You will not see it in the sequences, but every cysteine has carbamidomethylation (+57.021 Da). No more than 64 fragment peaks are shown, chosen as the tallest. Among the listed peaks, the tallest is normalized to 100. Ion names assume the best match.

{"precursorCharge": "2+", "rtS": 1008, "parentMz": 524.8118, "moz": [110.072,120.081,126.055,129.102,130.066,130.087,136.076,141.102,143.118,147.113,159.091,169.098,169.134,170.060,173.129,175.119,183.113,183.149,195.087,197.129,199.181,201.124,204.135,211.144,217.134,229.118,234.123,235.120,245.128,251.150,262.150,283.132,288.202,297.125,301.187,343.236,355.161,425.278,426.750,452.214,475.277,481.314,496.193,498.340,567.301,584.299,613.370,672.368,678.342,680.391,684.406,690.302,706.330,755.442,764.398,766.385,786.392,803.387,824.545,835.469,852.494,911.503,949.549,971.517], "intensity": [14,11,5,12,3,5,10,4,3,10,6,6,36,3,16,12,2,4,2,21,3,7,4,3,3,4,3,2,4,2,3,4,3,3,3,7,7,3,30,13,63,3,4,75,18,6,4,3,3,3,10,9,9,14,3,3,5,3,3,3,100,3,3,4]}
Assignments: 175.119 = y1, 288.202 = y2, 498.340 = y4, 613.370 = y5, 684.406 = y6, 755.442 = y7, 852.494 = y8, 426.750 = y8++, 949.549 = y9, 475.277 = y9++, 197.129 = b2, 481.314 = y4-NH3, 835.469 = y8-NH3, 169.134 = a2, 141.102 = internal PA-CO, 169.098 = internal PA, 183.149 = internal PL-CO, 211.144 = internal PL, 355.161 = internal PAAD, 452.214 = internal PPAAD
Candidate: VPPAADPLLR 0.99
PTMs: none
Elemental formula: C48H81N13O13
Mass error: +1.3 ppm
Intensity explained: 64%
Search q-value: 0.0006
From protein: Protein YSC84 (YSC84, P32793)
Species: Saccharomyces cerevisiae

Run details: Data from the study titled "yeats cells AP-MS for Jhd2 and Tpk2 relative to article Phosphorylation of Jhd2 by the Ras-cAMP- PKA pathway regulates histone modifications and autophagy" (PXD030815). Organism: Saccharomyces cerevisiae. For digestion, trypsin was used. Precursors were fragmented using HCD; instrument: Q Exactive HF.